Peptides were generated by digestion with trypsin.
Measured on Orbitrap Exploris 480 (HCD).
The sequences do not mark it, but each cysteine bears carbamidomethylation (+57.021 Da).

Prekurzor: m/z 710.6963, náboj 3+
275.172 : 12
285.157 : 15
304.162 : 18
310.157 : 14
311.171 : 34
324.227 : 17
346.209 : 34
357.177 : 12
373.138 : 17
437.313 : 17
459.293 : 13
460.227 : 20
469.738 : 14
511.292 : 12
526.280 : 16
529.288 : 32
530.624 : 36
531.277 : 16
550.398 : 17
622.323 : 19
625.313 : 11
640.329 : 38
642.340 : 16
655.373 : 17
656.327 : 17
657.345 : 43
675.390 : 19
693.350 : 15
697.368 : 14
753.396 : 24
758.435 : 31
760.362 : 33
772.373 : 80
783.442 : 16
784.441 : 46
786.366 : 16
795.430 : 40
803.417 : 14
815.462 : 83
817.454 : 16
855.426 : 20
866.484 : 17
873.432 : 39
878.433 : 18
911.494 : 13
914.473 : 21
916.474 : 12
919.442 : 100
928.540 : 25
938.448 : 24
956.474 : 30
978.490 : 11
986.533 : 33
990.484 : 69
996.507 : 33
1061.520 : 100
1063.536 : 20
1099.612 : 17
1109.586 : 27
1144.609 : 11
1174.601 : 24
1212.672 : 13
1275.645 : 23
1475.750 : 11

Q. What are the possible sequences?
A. AVNEEIAQTLAAFDQK[Biotin]R
Estimated confidence: strong, 90%
Close rivals: none in contention

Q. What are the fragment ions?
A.
529.288: y2 +K[Biotin]R
657.345: y3 +Q
772.373: y4 +D
919.442: y5 +F
460.227: y5++
990.484: y6 +A
1061.520: y7 +A
1174.601: y8 +L
1275.645: y9 +T
285.157: b3 +AVN
656.327: b6 +EEI
855.426: b8 +AQ
956.474: b9 +T
978.490: b16++
640.329: y3-NH3
693.350: y10-H2O++
914.473: y14-H2O++
938.448: b9-H2O
373.138: internal-NEE